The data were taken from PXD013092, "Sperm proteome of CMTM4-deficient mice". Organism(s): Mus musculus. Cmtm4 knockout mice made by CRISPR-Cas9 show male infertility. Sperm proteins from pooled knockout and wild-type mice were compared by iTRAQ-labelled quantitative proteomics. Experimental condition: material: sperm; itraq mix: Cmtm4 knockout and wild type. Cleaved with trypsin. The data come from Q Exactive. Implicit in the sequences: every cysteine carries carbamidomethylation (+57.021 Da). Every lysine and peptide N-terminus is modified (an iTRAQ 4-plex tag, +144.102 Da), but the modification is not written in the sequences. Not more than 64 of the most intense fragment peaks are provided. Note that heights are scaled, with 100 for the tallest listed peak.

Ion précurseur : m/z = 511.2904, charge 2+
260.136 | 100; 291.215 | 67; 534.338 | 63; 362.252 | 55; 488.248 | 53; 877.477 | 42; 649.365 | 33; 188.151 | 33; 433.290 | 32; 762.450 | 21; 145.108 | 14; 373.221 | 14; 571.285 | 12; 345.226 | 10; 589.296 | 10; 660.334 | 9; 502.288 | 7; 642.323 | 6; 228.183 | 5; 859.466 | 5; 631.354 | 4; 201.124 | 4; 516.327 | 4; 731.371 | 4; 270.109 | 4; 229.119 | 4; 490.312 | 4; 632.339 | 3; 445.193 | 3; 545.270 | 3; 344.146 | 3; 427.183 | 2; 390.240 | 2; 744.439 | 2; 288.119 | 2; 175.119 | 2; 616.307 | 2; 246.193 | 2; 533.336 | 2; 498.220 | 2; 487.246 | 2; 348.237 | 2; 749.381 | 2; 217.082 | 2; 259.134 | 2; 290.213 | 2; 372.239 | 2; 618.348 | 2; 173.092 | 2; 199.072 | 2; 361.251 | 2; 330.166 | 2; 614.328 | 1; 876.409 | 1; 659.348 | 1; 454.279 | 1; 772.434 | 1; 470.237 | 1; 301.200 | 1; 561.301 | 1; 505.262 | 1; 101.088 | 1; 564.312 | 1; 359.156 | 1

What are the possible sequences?
DIDTAAK (99%)

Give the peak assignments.
145.11 tag ion | 173.09 internal-TA | 199.07 internal-DT-H2O | 201.12 internal-ID-CO | 217.08 internal-DT | 229.12 internal-ID | 260.14 b(1) | 270.11 internal-DTA-H2O | 288.12 internal-DTA | 291.22 y(1) | 330.17 internal-IDT | 345.23 a(2) | 359.16 internal-DTAA | 362.25 y(2) | 373.22 b(2) | 433.29 y(3) | 470.24 b(3)-H2O | 488.25 b(3) | 502.29 p-H2O++ | 516.33 y(4)-H2O | 534.34 y(4) | 561.30 a(4) | 571.29 b(4)-H2O | 589.30 b(4) | 631.35 y(5)-H2O | 632.34 y(5)-NH3 | 642.32 b(5)-H2O | 649.37 y(5) | 660.33 b(5) | 731.37 b(6) | 744.44 y(6)-H2O | 762.45 y(6)

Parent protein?
ATP synthase F(0) complex subunit C1, mitochondrial (Atp5mc1, Q9CR84), residues 62 to 68; it is shared, with other genes numbering 2.

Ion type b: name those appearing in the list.
b1, b2, b3, b4, b5 and b6.